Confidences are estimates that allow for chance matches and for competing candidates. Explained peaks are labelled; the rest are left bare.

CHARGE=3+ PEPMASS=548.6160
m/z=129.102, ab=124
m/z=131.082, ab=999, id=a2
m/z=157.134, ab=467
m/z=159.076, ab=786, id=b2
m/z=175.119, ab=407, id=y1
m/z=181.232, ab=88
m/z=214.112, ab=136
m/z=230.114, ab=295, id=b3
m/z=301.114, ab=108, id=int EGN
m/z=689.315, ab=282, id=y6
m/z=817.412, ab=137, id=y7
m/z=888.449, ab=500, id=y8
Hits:
1. SAAIEGNIAKADEAQR, highly likely
Modifications: none
Formula: C67H114N22O26
Monoisotopic mass: 1642.8275 Da
Share of listed intensity explained: 81%
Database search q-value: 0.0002
Residues the ladder does not order: S1-A2, I4-I8, A11-Q15

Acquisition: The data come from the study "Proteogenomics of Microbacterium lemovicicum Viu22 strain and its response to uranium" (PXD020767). This sample is of Microbacterium sp. LEw-1055 origin. The digestion used trypsin. Analysis was carried out on Q Exactive HF.